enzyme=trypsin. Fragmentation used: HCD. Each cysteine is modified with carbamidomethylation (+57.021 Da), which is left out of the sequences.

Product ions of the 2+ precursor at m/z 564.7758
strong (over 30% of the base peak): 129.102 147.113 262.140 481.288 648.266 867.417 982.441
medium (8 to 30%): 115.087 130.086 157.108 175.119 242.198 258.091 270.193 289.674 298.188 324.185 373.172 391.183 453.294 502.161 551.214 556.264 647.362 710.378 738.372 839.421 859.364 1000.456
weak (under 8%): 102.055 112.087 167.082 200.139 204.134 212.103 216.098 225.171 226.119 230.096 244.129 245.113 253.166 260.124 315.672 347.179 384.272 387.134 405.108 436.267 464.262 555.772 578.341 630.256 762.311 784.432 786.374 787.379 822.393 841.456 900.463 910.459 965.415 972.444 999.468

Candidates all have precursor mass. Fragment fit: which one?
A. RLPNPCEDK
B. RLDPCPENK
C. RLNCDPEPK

A fits best. Matched ions (b and y): 15 for A, 6 for B and 5 for C.

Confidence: very strong
Peak assignments: y1+ = 147.113 | y2+ = 262.140 | y3+ = 391.183 | y4+ = 551.214 | y5+ = 648.266 | y6+ = 762.311 | y7+ = 859.364 | y8+ = 972.444 | b2+ = 270.193 | b4+ = 481.288 | b5+ = 578.341 | b5++ = 289.674 | b6+ = 738.372 | b7+ = 867.417 | b8+ = 982.441 | y1-H2O+ = 129.102 | y1-NH3+ = 130.086 | y2-H2O+ = 244.129 | y2-NH3+ = 245.113 | y3-H2O+ = 373.172 | y5-H2O+ = 630.256 | b2-NH3+ = 253.166 | b4-NH3+ = 464.262 | b8-NH3+ = 965.415 | a2+ = 242.198 | a4+ = 453.294 | a6+ = 710.378 | a7+ = 839.421 | p-H2O++ = 555.772 | p-NH3++ = 556.264 | PN internal = 212.103 | PC-CO internal = 230.096 | PC internal = 258.091 | PCE internal = 387.134 | CED internal = 405.108 | PCED internal = 502.161 | E immonium = 102.055 | R-NH3 immonium = 112.087